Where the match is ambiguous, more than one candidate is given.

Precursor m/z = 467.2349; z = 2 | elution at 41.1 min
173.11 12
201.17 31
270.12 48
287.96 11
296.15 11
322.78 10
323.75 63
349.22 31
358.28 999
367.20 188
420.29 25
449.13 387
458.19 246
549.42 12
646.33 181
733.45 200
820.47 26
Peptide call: LSSPEASSR, probability 0.99
Modified residues: none
Monoisotopic mass: 932.4563 Da
Intensity explained: 83%
Bonds covered: 5 of 8
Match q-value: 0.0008
Observed mass: 932.455 Da
Interpreted peaks:
y7-H2O 2+: 358.28
p-H2O 2+: 458.19
y7: 733.45
b4-H2O or y7 2+: 367.20
y6: 646.33
y6 2+: 323.75
b3-H2O: 270.12
b2: 201.17
y3: 349.22
y8: 820.47
y4: 420.29
a2: 173.11

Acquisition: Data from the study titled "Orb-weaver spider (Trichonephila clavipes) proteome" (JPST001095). The origin of the sample is Trichonephila clavipes. Sample conditions: material: dragline silk. Protein digestion was performed with trypsin. The instrument was LTQ Orbitrap. Low-resolution MS/MS; allow 0.5 m/z on fragment masses.